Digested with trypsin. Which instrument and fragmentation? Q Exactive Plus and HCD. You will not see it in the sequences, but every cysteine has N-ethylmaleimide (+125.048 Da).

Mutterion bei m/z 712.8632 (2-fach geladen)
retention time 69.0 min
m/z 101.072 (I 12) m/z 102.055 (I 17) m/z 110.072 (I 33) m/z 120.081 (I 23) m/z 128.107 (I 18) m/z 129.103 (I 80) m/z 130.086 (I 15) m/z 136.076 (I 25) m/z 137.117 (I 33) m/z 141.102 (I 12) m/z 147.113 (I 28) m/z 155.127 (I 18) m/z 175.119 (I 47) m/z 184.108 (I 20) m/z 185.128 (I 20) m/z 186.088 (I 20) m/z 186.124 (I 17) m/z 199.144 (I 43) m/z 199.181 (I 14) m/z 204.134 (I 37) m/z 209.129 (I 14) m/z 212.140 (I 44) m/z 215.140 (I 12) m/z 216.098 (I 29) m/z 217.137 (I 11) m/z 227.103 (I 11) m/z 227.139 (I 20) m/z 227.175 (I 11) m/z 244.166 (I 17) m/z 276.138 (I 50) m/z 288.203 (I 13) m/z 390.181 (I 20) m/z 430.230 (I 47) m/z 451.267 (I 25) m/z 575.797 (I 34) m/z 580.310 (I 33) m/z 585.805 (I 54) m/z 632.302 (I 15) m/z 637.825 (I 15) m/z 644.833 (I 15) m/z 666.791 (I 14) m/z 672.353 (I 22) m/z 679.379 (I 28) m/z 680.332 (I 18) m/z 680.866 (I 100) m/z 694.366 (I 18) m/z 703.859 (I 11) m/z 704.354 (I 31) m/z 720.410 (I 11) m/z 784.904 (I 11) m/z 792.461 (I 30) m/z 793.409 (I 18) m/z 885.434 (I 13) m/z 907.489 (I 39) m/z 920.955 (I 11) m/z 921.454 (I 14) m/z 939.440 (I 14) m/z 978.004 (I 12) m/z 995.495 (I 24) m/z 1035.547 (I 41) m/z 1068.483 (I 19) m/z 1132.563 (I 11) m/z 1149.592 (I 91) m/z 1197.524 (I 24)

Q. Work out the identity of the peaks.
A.
mz,ion
101.072,imm(Q)
102.055,imm(E)
136.076,imm(Y)
175.119,y1
212.140,b2-CH4SO
276.138,b2
288.203,y2
390.181,b3
451.267,y3
580.310,y4
679.379,y5
680.866,prec-CH4SO++
703.859,prec-H2O++
704.354,prec-NH3++
792.461,y6
907.489,y7
1035.547,y8
1132.563,y9-NH3
1149.592,y9

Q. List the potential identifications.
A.
  M[+15.9949]KNQDLVEYLR: 99%

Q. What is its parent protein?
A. Putative tRNA pseudouridine synthase Pus10 (Pus10, Q9VPK7), residues 1 to 11.

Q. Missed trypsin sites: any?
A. 1, after K2.

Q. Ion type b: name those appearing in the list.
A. b2 and b3.